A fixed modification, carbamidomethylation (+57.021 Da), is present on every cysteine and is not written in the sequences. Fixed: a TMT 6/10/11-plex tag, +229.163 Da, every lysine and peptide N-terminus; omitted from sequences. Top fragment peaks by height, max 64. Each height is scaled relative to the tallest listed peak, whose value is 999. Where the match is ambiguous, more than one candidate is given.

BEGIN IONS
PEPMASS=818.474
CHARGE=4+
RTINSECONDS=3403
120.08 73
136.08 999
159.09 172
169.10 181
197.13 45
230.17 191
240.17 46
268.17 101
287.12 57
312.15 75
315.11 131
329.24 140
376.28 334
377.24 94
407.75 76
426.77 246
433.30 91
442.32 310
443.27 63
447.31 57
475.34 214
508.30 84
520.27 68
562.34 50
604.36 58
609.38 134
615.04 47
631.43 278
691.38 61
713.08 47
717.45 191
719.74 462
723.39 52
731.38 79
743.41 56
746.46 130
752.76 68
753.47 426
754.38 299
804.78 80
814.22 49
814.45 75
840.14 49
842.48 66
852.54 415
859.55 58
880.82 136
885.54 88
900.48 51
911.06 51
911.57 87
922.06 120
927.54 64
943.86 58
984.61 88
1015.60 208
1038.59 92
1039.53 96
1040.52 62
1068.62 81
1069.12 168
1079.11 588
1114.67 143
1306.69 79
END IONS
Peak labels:
  376.28 y1
  475.34 y2
  631.43 y4
  746.46 y5
  859.55 y6
  922.06 y13^2
  615.04 y13^3
  1079.11 y16^2
  719.74 y16^3
  752.76 y17^3
  840.14 y19^3
  943.86 y22^3
  329.24 b1
  442.32 b2
  753.47 b5
  852.54 b6
  1015.60 b7
  1114.67 b8
  814.22 precursor-NH3^4
  197.13 internal-PV
  312.15 internal-PVD
  315.11 internal-PGC
  136.08 imm(Y)
  230.17 whole tag
Suggested sequence: VIPVDVYVPGCPPKPEAIIDGVVK plus a sodium ion in place of a proton (+21.982 Da), site not determined
Certainty: strong
Also possible: n/a
Protein match: NADH-quinone oxidoreductase subunit NuoB (nuoB, A0A6M4X5I3) | Protein positions: 113-136 | Species: Oceanidesulfovibrio marinus

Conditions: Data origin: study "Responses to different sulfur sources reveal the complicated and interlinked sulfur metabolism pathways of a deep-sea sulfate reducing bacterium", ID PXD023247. Material from Oceanidesulfovibrio marinus was analysed. Sample details: run type: fraction series; strain: CS1; material: cells. Proteolysis: trypsin. Spectra were recorded on Q Exactive Plus using HCD fragmentation.